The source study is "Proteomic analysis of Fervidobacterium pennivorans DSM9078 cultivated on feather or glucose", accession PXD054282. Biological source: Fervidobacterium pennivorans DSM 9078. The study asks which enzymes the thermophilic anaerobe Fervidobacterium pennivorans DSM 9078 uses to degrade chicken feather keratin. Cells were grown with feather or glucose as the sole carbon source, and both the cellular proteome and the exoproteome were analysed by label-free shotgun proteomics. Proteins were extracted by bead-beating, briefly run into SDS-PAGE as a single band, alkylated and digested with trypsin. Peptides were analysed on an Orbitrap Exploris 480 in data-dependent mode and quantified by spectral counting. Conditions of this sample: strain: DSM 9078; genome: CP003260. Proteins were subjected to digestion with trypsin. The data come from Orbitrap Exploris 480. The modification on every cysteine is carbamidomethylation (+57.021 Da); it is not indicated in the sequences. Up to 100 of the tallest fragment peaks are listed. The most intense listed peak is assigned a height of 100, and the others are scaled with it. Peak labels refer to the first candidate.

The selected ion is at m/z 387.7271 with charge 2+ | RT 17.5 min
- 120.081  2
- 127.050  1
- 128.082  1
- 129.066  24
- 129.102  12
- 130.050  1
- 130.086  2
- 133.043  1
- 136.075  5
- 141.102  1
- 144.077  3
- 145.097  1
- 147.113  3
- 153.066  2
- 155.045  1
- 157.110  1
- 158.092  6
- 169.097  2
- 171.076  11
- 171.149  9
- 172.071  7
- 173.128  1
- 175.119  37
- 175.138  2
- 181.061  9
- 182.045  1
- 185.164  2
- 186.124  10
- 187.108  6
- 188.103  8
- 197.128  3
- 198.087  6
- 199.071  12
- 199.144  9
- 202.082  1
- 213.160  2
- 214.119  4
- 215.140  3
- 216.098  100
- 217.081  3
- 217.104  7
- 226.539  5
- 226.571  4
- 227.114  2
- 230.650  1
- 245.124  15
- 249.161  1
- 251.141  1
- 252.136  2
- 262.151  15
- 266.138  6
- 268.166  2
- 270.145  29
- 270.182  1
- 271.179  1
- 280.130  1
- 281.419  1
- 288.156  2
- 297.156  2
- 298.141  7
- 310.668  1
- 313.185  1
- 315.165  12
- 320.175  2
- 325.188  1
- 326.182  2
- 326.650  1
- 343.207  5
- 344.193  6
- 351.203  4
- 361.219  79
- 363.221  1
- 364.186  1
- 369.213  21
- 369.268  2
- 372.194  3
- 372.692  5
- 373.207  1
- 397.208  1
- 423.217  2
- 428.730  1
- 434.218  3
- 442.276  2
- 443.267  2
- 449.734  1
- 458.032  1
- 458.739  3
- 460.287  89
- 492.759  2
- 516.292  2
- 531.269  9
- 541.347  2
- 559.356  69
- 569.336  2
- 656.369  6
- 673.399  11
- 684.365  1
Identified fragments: 175.119: y1, 262.151: y2, 361.219: y3, 460.287: y4, 230.650: y4^2, 559.356: y5, 673.399: y6, 216.098: b2, 315.165: b3, 157.110: y1-H2O, 158.092: y1-NH3, 245.124: y2-NH3, 343.207: y3-H2O, 344.193: y3-NH3, 442.276: y4-H2O, 541.347: y5-H2O, 271.179: y5-H2O^2, 656.369: y6-NH3, 198.087: b2-H2O, 199.071: b2-NH3, 297.156: b3-H2O, 298.141: b3-NH3, 397.208: b4-NH3, 188.103: a2, 169.097: internal VS-H2O, 171.149: internal VV-CO, 186.124: internal NV-CO, 187.108: internal VS, 199.144: internal VV, 214.119: internal NV, 313.185: internal NVV, 217.104: b2 13C
Matches:
1) TNVVVSR | 99%
Chemical formula: C32H59N11O11
Theoretical neutral mass: 773.4396 Da
Share of listed intensity explained: 69%
Cleavages seen: 6 of 6
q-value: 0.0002